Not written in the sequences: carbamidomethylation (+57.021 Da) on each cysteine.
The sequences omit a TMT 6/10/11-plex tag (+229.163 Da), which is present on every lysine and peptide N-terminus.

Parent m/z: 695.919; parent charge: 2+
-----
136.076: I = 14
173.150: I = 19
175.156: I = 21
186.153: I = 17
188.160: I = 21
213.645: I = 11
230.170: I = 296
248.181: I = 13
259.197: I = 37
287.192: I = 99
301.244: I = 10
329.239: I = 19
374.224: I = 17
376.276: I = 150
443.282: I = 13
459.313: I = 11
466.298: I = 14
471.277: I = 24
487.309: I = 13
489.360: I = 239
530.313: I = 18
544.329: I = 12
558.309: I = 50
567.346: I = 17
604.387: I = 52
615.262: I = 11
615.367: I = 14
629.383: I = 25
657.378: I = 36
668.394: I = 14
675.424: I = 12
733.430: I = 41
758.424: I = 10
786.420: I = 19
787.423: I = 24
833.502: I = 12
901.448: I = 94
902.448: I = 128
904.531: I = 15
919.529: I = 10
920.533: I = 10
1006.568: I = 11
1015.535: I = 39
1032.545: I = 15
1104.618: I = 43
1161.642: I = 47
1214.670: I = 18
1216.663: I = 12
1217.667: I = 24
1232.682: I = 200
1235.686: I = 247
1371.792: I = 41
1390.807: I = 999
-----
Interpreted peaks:
376.276 → y1 +K
489.360 → y2 +I
675.424 → y4 +GE
904.531 → y7 +GAT
287.192 → b1 +G
374.224 → b2 +S
487.309 → b3 +L
544.329 → b4 +G
615.367 → b5 +A
259.197 → a1
459.313 → a3
230.170 → whole tag
Candidate: GSLGATGEIK
Estimated confidence: near certain
Elemental formula: C55[13C]8H109N13[15N]2O19; Bonds covered: 8 of 9; Protein match: Neuroblast differentiation-associated protein AHNAK (AHNAK, Q09666); Residues: 5463-5472; Organism: Homo sapiens; Precursor neutral mass: 1389.823 Da; Residues whose order the peaks leave open: G7-E8

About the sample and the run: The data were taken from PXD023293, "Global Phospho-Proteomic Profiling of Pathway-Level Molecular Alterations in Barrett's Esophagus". Sample organism: Homo sapiens. Conditions of this sample: material: esophageal biopsy; multiplexed: Barrett's esophagus, paired adjacent normal and non-Barrett's control biopsies. Protease for the digest: trypsin. Run on Q Exactive HF-X. Fragments with a clear isotope pattern were recalculated as singly charged ions.